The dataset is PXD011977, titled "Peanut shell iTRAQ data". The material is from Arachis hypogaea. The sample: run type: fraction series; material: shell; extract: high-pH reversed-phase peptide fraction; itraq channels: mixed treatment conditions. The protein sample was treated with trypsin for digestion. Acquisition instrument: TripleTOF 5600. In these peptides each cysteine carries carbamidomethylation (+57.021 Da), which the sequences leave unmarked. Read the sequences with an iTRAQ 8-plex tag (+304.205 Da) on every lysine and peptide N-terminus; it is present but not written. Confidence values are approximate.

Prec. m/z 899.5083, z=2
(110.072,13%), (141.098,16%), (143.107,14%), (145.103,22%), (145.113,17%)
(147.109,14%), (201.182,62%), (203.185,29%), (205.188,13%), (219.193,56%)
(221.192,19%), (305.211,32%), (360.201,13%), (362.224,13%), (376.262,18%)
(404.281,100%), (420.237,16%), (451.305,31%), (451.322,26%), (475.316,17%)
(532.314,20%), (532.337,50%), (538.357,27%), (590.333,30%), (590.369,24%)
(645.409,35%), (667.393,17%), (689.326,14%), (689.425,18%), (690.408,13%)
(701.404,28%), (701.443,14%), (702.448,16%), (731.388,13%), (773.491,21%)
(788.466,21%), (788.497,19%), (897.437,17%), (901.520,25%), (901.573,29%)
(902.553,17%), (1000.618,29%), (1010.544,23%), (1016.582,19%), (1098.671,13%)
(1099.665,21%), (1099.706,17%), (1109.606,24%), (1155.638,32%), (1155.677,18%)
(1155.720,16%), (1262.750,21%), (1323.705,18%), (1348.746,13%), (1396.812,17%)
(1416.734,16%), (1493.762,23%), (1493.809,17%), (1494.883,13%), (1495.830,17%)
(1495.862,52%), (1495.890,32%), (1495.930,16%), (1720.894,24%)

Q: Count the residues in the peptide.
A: It has 11 residues.

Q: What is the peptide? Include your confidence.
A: GIDVVLN[Deamidated]DESK (very likely, 90%)

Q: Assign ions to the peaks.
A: y1 at 451.322; b2 at 475.316; y2 at 538.357; b3 at 590.333; y3 at 667.393; b4 at 689.425; b5 at 788.497; y5 at 897.437; b6 at 901.573; y6 at 1010.544; b7 at 1016.582; y7 at 1109.606; y9 at 1323.705

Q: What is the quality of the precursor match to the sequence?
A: Referenced to the computed m/z of 899.5063, the error is +2.2 ppm.

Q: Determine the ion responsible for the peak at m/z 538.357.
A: Ion y2 is the peak at m/z 538.357: the last 2 residues (SK), charge 1+.

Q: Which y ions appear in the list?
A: y1, y2, y3, y5, y6, y7 and y9.

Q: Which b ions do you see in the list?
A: b2, b3, b4, b5, b6 and b7.